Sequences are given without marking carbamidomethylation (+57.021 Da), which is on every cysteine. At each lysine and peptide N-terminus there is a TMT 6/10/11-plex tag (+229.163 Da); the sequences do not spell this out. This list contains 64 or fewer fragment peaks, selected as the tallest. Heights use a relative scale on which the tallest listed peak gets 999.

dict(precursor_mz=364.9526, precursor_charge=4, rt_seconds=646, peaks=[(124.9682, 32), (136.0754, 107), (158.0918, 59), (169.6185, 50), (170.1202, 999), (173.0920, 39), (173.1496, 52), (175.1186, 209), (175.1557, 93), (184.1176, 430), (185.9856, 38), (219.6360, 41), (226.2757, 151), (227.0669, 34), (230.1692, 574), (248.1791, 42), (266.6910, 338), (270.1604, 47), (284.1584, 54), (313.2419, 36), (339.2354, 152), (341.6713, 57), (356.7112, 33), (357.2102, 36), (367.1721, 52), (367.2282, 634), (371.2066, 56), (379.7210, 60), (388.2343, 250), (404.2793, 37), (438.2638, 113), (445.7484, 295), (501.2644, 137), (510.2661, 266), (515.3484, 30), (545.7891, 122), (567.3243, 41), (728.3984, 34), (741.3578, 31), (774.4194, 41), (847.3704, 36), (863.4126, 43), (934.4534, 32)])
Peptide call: HAEDNEKR
Reliability: 99%
Theoretical neutral mass: 1455.7836 Da | Mass error: -1.6 ppm | Backbone bonds with an ion: 6 of 7 | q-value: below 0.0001 | Protein's organism: Homo sapiens
Fragment assignments:
158.0918 y1-17
175.1186 y1
184.1176 b1(2+)
219.6360 b2(2+)
230.1692 cleaved tag
266.6910 y2(2+)
284.1584 b3(2+)
339.2354 a1
341.6713 b4(2+)
367.2282 b1
379.7210 y4-17(2+)
388.2343 y4(2+)
438.2638 b2
445.7484 y5(2+)
501.2644 y6-18(2+)
510.2661 y6(2+)
515.3484 y2-17
545.7891 y7(2+)

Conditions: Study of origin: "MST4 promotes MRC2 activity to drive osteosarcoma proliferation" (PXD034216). Taxonomy: Homo sapiens. The sample: strain: SaOS-2; material: osteosarcoma cells; tmt mix: MST4 overexpression and empty vector control, three replicates each. The protease here was trypsin. Spectra were acquired by HCD fragmentation; the instrument was Orbitrap Fusion.